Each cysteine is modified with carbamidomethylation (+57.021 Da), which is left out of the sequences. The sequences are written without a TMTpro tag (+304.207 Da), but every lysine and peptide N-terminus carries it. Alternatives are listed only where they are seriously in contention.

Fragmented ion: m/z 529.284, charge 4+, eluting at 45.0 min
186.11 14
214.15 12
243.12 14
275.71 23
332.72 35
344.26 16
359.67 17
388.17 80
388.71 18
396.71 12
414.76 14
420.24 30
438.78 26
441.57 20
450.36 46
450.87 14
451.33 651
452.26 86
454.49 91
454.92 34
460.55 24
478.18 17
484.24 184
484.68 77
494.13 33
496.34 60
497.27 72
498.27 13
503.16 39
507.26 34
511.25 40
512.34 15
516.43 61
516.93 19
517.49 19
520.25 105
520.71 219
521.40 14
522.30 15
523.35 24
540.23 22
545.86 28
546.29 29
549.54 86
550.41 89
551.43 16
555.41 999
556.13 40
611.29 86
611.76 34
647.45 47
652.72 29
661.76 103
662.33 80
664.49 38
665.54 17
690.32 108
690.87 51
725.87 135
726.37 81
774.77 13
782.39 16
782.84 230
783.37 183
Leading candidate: GGSHGGATEYTGANVK (prob. 0.90)
PTMs: only the fixed ones
Chemical formula: C78[13C]14H146N22[15N]4O30
Intensity explained: 38%
Bonds covered: 6 of 15
Source protein: ABC transport protein BldKB (KY5_5222c, A0A291QEL2)
Residues: 35-50
Precursor neutral mass: 2113.107 Da
Peak assignments: 275.71 is y2^2, 332.72 is y3^2, 451.33 is y1, 452.26 is y1+i, 520.71 is b9-H2O^2, 550.41 is y2, 551.43 is y2+i, 611.29 is b10^2, 647.45 is y3-NH3, 661.76 is b11^2, 664.49 is y3, 665.54 is y3+i, 690.32 is b12^2, 725.87 is b13^2, 782.84 is b14^2

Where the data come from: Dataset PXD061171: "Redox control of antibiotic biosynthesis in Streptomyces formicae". Species sampled: Streptomyces formicae. Conditions of this sample: material: whole-cell biomass; medium: SFM agar; time: 5 days growth. For digestion, trypsin was used. Tandem mass spectra were obtained on Orbitrap Eclipse by means of CID fragmentation. Fragment tolerance: 0.5 m/z.